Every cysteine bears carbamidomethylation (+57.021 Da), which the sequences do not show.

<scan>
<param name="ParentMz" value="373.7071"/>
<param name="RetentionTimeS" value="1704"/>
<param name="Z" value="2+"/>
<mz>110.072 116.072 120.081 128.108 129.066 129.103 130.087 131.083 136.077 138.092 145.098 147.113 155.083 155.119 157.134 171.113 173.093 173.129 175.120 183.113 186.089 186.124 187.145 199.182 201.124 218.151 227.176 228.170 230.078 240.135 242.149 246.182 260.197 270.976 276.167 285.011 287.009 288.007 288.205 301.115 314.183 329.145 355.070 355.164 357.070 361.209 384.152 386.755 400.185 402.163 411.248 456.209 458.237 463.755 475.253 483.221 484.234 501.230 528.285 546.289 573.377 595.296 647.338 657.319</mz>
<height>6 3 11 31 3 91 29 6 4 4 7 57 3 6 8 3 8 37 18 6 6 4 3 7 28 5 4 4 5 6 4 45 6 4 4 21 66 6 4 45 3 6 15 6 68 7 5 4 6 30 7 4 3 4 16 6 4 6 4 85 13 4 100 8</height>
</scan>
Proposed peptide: VTANDVK
Certainty: 99%
Mods: none
Molecular formula: C31H55N9O12
Calculated mass: 745.3970 Da
Explained intensity: 62%
Cleavages seen: 6 of 6
Species: Homo sapiens
Neutral mass: 745.400 Da
Identified fragments:
129.103	y(1)-H2O
130.087	y(1)-NH3
145.098	int TA-CO
147.113	y(1)
155.083	int TA-H2O
173.093	int TA
173.129	a(2)
183.113	b(2)-H2O
186.089	int AN
201.124	b(2)
228.170	y(2)-H2O
230.078	int ND
246.182	y(2)
301.115	int AND
329.145	int NDV
361.209	y(3)
400.185	int ANDV
402.163	int TAND
475.253	y(4)
483.221	b(5)-H2O
501.230	b(5)
528.285	y(5)-H2O
546.289	y(5)
647.338	y(6)

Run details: Organism: Homo sapiens. The fragmentation method was HCD.